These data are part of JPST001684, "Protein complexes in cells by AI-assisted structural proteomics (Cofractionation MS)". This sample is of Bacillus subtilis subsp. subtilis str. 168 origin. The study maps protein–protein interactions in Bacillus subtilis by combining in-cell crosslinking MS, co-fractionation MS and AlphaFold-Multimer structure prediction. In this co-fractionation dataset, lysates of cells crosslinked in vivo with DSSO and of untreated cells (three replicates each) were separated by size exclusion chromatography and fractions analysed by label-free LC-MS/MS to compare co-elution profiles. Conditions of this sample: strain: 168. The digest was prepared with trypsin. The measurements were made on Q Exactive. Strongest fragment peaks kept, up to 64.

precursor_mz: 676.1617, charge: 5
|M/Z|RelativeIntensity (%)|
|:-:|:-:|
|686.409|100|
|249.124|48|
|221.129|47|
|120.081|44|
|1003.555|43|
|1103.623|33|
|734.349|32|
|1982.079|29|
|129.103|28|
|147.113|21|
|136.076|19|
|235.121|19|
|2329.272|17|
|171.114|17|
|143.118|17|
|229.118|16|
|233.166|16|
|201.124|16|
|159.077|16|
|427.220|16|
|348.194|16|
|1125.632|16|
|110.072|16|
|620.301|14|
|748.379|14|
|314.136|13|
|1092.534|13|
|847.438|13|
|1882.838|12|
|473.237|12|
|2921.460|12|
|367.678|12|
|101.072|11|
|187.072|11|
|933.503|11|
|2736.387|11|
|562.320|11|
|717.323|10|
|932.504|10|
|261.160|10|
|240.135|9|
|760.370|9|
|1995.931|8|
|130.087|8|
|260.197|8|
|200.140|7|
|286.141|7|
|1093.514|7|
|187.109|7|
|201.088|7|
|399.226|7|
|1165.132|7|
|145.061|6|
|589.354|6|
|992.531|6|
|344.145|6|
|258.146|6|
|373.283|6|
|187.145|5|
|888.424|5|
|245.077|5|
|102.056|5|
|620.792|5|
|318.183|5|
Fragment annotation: y(1) +K 147.11, y(6) 562.32, y(8) +DA 748.38, y(9) +V 847.44, y(1)-H2O 129.10, y(1)-NH3 130.09, immonium H 110.07, immonium Y 136.08
Ranked matches: {"LAGRPVYVTIDIDVLDPAHAPGTGTVDAGGITSK": 0.60}
Measured neutral mass: 3375.772 Da